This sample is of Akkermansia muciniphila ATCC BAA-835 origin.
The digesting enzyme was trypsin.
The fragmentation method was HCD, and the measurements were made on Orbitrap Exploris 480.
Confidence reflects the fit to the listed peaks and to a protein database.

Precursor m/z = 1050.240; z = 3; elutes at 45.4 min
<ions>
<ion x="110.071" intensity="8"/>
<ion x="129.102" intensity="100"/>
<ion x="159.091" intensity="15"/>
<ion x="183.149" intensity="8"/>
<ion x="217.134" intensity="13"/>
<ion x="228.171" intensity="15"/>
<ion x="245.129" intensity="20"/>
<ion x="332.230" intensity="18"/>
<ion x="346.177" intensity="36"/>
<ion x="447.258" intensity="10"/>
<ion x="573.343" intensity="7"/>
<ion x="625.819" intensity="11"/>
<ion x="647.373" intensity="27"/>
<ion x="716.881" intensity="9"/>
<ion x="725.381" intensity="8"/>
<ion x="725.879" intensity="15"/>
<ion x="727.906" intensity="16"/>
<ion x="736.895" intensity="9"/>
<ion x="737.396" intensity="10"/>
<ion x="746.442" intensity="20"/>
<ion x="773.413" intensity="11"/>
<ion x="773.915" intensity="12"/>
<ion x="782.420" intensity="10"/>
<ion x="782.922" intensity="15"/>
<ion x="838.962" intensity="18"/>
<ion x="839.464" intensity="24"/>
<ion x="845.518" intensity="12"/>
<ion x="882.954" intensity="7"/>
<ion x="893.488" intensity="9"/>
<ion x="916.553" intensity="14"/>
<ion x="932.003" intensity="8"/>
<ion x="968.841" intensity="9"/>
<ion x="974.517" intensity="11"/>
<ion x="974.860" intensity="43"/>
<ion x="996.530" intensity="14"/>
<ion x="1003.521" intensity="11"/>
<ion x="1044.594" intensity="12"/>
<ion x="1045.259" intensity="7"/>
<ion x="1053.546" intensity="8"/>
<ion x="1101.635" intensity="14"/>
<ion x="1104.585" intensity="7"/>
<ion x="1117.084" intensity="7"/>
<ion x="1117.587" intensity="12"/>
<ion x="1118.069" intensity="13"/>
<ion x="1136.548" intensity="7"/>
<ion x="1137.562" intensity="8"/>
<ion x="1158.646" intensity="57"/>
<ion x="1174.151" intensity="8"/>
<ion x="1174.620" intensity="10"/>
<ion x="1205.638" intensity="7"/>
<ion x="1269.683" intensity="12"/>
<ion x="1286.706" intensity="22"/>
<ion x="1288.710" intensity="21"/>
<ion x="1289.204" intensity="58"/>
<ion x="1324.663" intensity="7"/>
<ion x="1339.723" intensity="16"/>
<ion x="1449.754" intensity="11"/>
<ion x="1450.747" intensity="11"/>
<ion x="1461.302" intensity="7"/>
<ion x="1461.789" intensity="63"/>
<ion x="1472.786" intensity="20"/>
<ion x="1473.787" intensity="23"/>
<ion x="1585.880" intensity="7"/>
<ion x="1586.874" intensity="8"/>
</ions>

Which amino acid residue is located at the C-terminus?
Lysine, i.e. K.

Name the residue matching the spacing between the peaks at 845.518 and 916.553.
A residue mass of 71.037, that of alanine (A), matches the observed gap of 71.035.

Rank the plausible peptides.
KVPFTPGAWHEISLLWQGGQAVVSLDGKK (0.99)

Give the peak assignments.
y3 332.230
y4 447.258
y6 647.373
y7 746.442
y8 845.518
y9 916.553
y10 1044.594
y11 1101.635
y12 1158.646
y13 1286.706
y14 1472.786
y14++ 736.895
y15 1585.880
y17++ 893.488
y27+++ 974.517
b2 228.171
b5 573.343
b11++ 625.819
b13 1450.747
b13++ 725.879
b14++ 782.420
b15++ 838.962
b16++ 932.003
b20++ 1117.084
y1-H2O 129.102
y13-NH3 1269.683
b13-H2O++ 716.881
b14-H2O++ 773.413
b14-NH3++ 773.915
PF-CO internal 217.134
PF internal 245.129
PFT internal 346.177
imm. H 110.071
imm. W 159.091
y14++ M+1 737.396
b14++ M+1 782.922
b15++ M+1 839.464
b20++ M+1 1117.587
y14 M+1 1473.787
y15 M+1 1586.874